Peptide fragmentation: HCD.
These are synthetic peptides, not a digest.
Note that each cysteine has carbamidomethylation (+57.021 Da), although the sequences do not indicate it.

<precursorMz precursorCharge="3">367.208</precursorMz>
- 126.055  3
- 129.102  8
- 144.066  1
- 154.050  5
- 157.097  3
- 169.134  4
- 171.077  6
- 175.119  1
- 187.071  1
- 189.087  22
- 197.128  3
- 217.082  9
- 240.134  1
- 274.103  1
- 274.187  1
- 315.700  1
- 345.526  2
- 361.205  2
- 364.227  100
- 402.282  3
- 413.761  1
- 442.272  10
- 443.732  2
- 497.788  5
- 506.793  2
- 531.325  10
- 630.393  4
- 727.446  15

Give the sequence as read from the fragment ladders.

With a charge of 3+, the precursor at m/z 367.208 amounts to 1098.602 Da as a neutral molecule.

y ions in order from the C-terminus, measured from water plus a proton (19.018):
y1 175.119: +156.101 = R
y2 274.187: +99.068 = V
y3 402.282: +128.095 = K
y4 531.325: +129.043 = E
y5 630.393: +99.068 = V
y6 727.446: +97.053 = P
Final y -> MH+: 372.16 = maybe W + W

b ladder from the N-terminus, baseline proton = 1.007:
b2 217.082: +216.075 = a gap, perhaps D + T, or E + S
b3 274.103: +57.021 = G

Given the precursor mass, the b ion at 274.103 and the y ion at 727.446 break bonds that are 99.07 apart: V

Putting the steps together: (216.075 Da)GVPVEKVR. This is not a full sequence.

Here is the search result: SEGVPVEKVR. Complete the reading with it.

216.075 = SE (calculated 216.075)
Peptide mass: 1098.603 Da (calculated).

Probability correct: 99%
Annotated peaks: y1 = 175.12, y2 = 274.19, y3 = 402.28, y4 = 531.33, y5 = 630.39, y5++ = 315.70, y6 = 727.45, y6++ = 364.23, y7++ = 413.76, y8++ = 442.27, y9++ = 506.79, b2 = 217.08, b3 = 274.10, y9-H2O++ = 497.79, a2 = 189.09, precursor-H2O+++ = 361.21, int(GV-CO) = 129.10, int(GV) = 157.10, int(VP-CO) = 169.13, int(EG) = 187.07, int(VP) = 197.13